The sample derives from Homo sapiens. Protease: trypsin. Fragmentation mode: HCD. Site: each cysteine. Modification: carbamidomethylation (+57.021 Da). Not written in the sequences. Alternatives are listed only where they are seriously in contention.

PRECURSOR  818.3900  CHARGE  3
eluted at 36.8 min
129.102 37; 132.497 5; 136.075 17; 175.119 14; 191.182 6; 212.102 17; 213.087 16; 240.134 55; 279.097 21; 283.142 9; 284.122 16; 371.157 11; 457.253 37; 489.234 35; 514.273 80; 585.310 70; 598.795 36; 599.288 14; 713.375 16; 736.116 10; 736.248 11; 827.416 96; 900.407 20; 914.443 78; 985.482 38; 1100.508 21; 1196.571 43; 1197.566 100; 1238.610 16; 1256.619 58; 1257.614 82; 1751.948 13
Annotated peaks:
175.119: y1
457.253: y4
514.273: y5
585.310: y6
713.375: y7
827.416: y9
914.443: y10
985.482: y11
1100.508: y12
1197.566: y13
599.288: y13^2+
1256.619: b11
240.134: b2-18
1238.610: b11-18
212.102: GGP internal
213.087: DP internal
279.097: YD internal
283.142: GPQ internal
284.122: PN[+0.9840]A internal
371.157: PN[+0.9840]AS internal
489.234: DPLY internal
136.075: Y immonium
1257.614: b11 isotope
Best hit: EKPAQDPLYDVPN[+0.9840]ASGGQAGGPQR, 90%
Chemical formula: C104H161N31O38
Monoisotopic mass: 2452.1619 Da
Mass error: -5.6 ppm
Intensity explained: 83%
Bond coverage: 10 of 23
Species: Homo sapiens
Measured neutral mass: 2452.148 Da